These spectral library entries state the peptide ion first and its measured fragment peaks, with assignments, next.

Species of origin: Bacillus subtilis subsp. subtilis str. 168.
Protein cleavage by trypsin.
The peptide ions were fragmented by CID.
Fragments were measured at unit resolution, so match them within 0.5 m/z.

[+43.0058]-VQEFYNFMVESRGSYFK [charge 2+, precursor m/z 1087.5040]
383.2 = 4 b3-NH3; 400.2 = 4; 547.3 = 4 b4; 772.5 = 5; 807.7 = 4; 814.4 = 5 y13 2+;
827.5 = 5 y7-NH3; 843.6 = 4; 844.5 = 17 y7; 845.6 = 5 y7 iso1; 879.2 = 4; 888.2 = 17 y14 2+;
926.6 = 4; 928.4 = 5; 953.4 = 8 b7-H2O; 954.5 = 12 b7-NH3; 955.6 = 6; 971.5 = 18 b7;
972.5 = 5 b7 iso1; 973.6 = 20 y8; 998.5 = 4; 1007.9 = 10; 1008.7 = 4; 1016.5 = 9 y16 2+;
1018.6 = 10; 1022.7 = 4; 1030.5 = 5; 1044.4 = 14; 1048.5 = 8; 1051.7 = 4;
1057.1 = 10; 1057.8 = 9; 1061.4 = 5; 1066.0 = 100; 1066.7 = 26; 1067.7 = 8;
1069.9 = 25; 1070.8 = 6; 1072.7 = 26 y9; 1073.6 = 8 y9 iso1; 1075.6 = 4; 1155.2 = 4;
1171.6 = 4; 1178.5 = 4; 1182.3 = 4; 1203.8 = 9 y10; 1229.7 = 12; 1230.8 = 7;
1272.1 = 4; 1335.8 = 5; 1344.7 = 10; 1350.8 = 13 y11; 1366.1 = 4; 1401.1 = 8;
1447.7 = 4; 1464.9 = 11 y12; 1557.1 = 8; 1573.9 = 4 b12; 1627.9 = 11 y13; 1628.8 = 4 y13 iso1;
1718.9 = 4; 1863.9 = 4 b15-NH3; 1880.8 = 4 b15; 1904.1 = 4 y15
Confidence in the match: 85%

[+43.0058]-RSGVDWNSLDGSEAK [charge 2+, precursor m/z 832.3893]
399.3 = 2; 491.2 = 31 y5; 492.3 = 6 y5 iso1; 515.3 = 4; 541.3 = 21 b5-NH3; 542.3 = 4 b5-NH3 iso1;
558.3 = 28 b5; 559.4 = 6 b5 iso1; 606.4 = 5 y6; 607.5 = 2 y6 iso1; 641.9 = 2; 719.5 = 2 y7;
727.1 = 5; 744.8 = 3; 768.5 = 2; 775.5 = 2; 788.7 = 5; 789.5 = 14;
790.5 = 3; 796.6 = 2; 797.6 = 3; 801.7 = 5; 802.7 = 10; 803.5 = 3;
805.8 = 2; 806.5 = 7 y8; 811.2 = 100; 812.1 = 10; 814.8 = 14; 815.6 = 26;
816.5 = 4; 818.1 = 3; 823.9 = 59 precursor-H2O 2+; 824.6 = 31; 858.6 = 2 b7; 920.6 = 2 y9;
927.7 = 2; 928.5 = 2 b8-NH3; 1031.8 = 3; 1041.7 = 2; 1058.5 = 5 b9; 1106.6 = 41 y10;
1107.6 = 22 y10 iso1; 1108.6 = 3; 1130.6 = 4; 1131.6 = 2; 1156.6 = 23 b10-NH3; 1157.7 = 15 b10-NH3 iso1;
1173.6 = 19 b10; 1174.6 = 11 b10 iso1; 1214.6 = 2; 1221.8 = 3; 1231.6 = 2; 1429.7 = 9 b13-NH3;
1430.8 = 9 b13-NH3 iso1; 1446.7 = 8 b13; 1447.8 = 4 b13 iso1; 1464.7 = 2 y14; 1465.8 = 2 y14 iso1; 1500.8 = 5 b14-NH3;
1501.8 = 3 b14-NH3 iso1; 1517.8 = 4 b14; 1518.8 = 4 b14 iso1; 1519.8 = 2
Confidence in the match: 85%

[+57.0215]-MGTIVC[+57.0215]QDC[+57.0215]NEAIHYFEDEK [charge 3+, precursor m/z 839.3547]
276.2 = 3 y2; 329.0 = 7; 347.1 = 3 b3; 397.2 = 5; 414.2 = 5; 442.1 = 13 b4-H2O;
443.2 = 3 b4-H2O iso1; 460.4 = 4 b4; 541.3 = 4; 542.2 = 4; 559.4 = 5 b5; 576.5 = 4 y9 2+;
667.5 = 3 y5; 674.4 = 3 b11-H2O 2+; 686.7 = 5; 711.4 = 4; 718.4 = 3; 719.4 = 3;
745.7 = 3; 751.7 = 9; 752.5 = 3; 770.9 = 4; 777.1 = 4; 778.1 = 9 y12 2+;
804.8 = 10; 809.3 = 8; 810.0 = 4; 812.9 = 5; 818.3 = 19; 819.0 = 21;
821.6 = 4; 822.5 = 8; 824.7 = 4; 825.7 = 8; 828.0 = 59; 829.1 = 7;
830.3 = 4; 831.3 = 4; 891.2 = 8; 892.0 = 4; 899.6 = 10 y14 2+; 962.6 = 3 b8;
967.5 = 8 y7; 968.5 = 5 y7 iso1; 971.1 = 13; 979.7 = 100 y15 2+; 980.4 = 30; 1029.2 = 84 y16 2+;
1030.0 = 33; 1066.9 = 5; 1086.1 = 44; 1104.7 = 3; 1112.6 = 16; 1121.2 = 6 b18 2+;
1122.2 = 5; 1136.4 = 36 y18 2+; 1137.3 = 13; 1151.5 = 3 y9; 1155.9 = 6; 1156.5 = 6;
1164.9 = 21 y19 2+; 1165.7 = 10; 1185.9 = 3; 1394.6 = 3 y11
Confidence in the match: 85%